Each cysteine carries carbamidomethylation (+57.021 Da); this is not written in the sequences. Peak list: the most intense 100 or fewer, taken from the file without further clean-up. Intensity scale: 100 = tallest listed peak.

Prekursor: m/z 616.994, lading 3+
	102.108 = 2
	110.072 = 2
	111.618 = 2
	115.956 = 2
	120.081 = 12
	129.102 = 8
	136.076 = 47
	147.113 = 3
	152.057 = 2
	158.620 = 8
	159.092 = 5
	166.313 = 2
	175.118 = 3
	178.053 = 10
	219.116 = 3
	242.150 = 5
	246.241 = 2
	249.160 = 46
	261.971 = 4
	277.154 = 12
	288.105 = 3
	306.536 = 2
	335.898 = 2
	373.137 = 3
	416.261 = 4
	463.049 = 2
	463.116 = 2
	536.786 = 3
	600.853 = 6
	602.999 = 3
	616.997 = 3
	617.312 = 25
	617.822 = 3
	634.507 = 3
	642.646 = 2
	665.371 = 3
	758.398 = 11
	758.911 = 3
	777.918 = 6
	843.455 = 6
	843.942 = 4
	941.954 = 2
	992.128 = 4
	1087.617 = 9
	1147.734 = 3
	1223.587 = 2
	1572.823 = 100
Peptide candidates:
1. YLGGEELTEAEIKGALR (prob. 99%)
PTMs: none
Cleavages seen: 8 of 16
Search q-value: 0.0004
Measured neutral mass: 1847.960 Da
Order taken from the database: G4-E5, T8-K13, G14-L16
Annotation: immonium Y 136.076, y1 175.118, int GAL 242.150, a2 249.160, b2 277.154, int GGEE 373.137, y4 416.261, y11^2 600.853, p^3 616.997, y12^2 665.371, y14^2 758.398, y15-H2O^2 777.918, y16^2 843.455, y10 1087.617, y15 1572.823

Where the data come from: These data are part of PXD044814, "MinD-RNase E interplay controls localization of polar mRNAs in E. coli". Sample source (organism): Escherichia coli. Sample details: strain: chi1488 (minicell-producing); material: minicells (cell poles); extract: anti-GFP pull-down of MS2-GFP-bound RNA, on-bead tryptic digest. Peptides were generated by digestion with trypsin. Instrument | Q Exactive Plus. The peak lists were processed by MaxQuant, which moves fragments of known charge to their 1+ m/z.